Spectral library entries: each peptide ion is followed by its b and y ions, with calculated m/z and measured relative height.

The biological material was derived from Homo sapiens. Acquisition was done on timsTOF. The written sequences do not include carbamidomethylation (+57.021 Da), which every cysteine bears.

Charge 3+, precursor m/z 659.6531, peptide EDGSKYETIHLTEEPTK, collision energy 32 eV
pk 954.489 36 y8
pk 910.379 88 b8
pk 866.941 33 y15^2
pk 817.430 48 y7
pk 752.352 53 b13^2
pk 704.346 34 y6
pk 649.335 63 y11^2
pk 637.307 100 b11^2
pk 580.765 85 b10^2
pk 474.256 33 y4
pk 345.213 92 y3

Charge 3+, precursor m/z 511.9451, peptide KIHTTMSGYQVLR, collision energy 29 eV
pk 856.435 98 b8
pk 822.447 91 y7
pk 735.415 91 y6
pk 678.393 91 y5
pk 581.341 99 b5
pk 574.282 79 b10^2
pk 515.330 100 y4
pk 387.271 83 y3
pk 379.245 74 b3

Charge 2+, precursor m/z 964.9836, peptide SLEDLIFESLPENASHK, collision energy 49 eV
pk 1373.683 25 b12
pk 1258.606 48 y11
pk 1147.588 60 b10
pk 1111.538 49 y10
pk 982.495 100 y9
pk 782.379 64 y7
pk 671.361 89 b6
pk 558.277 91 b5
pk 556.284 61 y5
pk 445.193 82 b4
pk 442.241 64 y4
pk 330.166 60 b3
pk 284.172 51 y2

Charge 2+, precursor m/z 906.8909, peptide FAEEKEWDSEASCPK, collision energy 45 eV
pk 1465.626 22 y12
pk 1336.584 7 y11
pk 1208.489 13 y10
pk 1122.474 47 b9
pk 1079.446 31 y9
pk 920.415 54 b7
pk 893.367 7 y8
pk 778.340 69 y7
pk 734.336 100 b6
pk 691.308 51 y6
pk 605.293 49 b5
pk 477.198 53 b4
pk 404.196 16 y3
pk 244.166 57 y2

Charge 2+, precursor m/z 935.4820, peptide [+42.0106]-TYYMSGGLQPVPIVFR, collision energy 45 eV
pk 1182.699 32 y11
pk 1125.678 50 y10
pk 1068.656 38 y9
pk 955.572 32 y8
pk 827.514 61 y7
pk 730.461 33 y6
pk 688.265 42 b5
pk 631.393 39 y5
pk 421.256 100 y3
pk 322.187 44 y2

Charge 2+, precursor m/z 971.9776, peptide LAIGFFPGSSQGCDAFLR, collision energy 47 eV
pk 1294.584 47 y12
pk 1197.532 43 y11
pk 1053.478 63 y9
pk 977.509 89 b10
pk 966.446 97 y8
pk 838.388 88 y7
pk 803.445 100 b8
pk 649.371 20 b6
pk 506.309 71 y4
pk 502.302 87 b5
pk 355.234 69 b4
pk 288.203 72 y2

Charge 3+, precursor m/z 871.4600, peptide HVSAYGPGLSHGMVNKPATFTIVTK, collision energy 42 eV
pk 1233.634 13 b24^2
pk 1219.704 18 y11
pk 1188.623 47 y23^2
pk 1028.056 37 y20^2
pk 977.567 28 y9
pk 865.967 19 y16^2
pk 647.804 100 b13^2
pk 561.361 65 y5
pk 460.313 50 y4
pk 395.204 26 b4
pk 347.229 30 y3
pk 237.135 47 b2

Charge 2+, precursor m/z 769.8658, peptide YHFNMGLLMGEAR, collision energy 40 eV
pk 1238.602 7 y11
pk 1091.534 66 y10
pk 977.491 57 y9
pk 863.387 55 b7
pk 846.450 79 y8
pk 789.429 54 y7
pk 693.281 86 b5
pk 676.345 14 y6
pk 563.261 36 y5
pk 562.241 66 b4
pk 448.198 72 b3
pk 432.220 35 y4
pk 301.130 100 b2
pk 246.156 73 y2